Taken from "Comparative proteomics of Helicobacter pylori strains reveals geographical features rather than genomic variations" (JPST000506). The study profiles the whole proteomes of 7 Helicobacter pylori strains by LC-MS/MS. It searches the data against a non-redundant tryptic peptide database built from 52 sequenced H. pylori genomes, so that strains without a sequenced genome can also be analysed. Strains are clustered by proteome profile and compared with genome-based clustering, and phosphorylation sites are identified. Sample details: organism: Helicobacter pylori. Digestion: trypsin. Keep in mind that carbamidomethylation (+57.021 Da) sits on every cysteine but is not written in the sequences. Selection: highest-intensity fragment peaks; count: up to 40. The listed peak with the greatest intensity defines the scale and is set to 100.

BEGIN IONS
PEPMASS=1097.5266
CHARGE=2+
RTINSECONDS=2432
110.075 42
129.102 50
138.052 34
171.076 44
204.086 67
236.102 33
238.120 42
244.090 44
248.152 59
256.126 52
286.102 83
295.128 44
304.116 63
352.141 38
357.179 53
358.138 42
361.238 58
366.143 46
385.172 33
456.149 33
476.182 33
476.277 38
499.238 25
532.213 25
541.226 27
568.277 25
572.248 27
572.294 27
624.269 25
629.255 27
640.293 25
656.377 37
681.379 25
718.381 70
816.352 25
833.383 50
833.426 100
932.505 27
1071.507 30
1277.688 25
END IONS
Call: TDSTSNGPSALTMVNGGQDLTK
Reliability: very low, 30%
Could also be: TDSVSDGPSALTMVNGGQDLTK as its M+1 isotope [very low, 30%]
Ion assignments (best match): 129.102 = y1-H2O | 238.120 = internal PSA-H2O | 256.126 = internal PSA | 286.102 = b3-H2O | 304.116 = b3 | 357.179 = internal QDL | 358.138 = internal GGQD | 361.238 = y3 | 476.277 = y4 | 718.381 = y7